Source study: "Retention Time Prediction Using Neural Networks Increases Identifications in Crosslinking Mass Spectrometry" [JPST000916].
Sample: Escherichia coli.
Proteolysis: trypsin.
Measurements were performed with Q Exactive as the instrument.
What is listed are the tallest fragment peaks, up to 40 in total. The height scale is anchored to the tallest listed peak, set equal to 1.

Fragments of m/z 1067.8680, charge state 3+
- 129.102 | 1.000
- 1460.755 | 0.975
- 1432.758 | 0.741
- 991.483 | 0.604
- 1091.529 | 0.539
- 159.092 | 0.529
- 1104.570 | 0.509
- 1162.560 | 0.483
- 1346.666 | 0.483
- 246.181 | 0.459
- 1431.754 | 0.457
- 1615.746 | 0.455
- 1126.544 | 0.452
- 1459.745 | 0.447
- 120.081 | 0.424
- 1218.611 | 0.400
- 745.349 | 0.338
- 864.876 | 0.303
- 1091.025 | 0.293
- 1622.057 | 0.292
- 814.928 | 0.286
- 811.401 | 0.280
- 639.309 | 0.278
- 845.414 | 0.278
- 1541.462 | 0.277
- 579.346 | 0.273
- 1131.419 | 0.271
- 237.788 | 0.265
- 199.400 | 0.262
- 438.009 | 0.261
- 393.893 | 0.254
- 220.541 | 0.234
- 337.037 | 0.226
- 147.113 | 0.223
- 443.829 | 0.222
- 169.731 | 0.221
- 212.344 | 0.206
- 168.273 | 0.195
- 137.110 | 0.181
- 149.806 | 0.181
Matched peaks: y1 +K at 147.113, y2 +V at 246.181, y5 +SFV at 579.346, b7 at 745.349, b9 +VF at 991.483, b10 +I at 1104.570, b11 +N at 1218.611, b13 +AG at 1346.666, b14 +I at 1459.745, b20(2+) at 1091.025, b21(2+) +A at 1126.544, y1-18 at 129.102, a14 at 1431.754, imm F at 120.081, imm W at 159.092, b20(2+) isotope at 1091.529, a14 isotope at 1432.758
Sequence: SASDIRDVFINAGIKGEEYDAAWNSFVVK
Chance of being right: 0.90
Chemical formula: C144H217N37O46
Mass error: +1.4 ppm
Intensity explained: 54%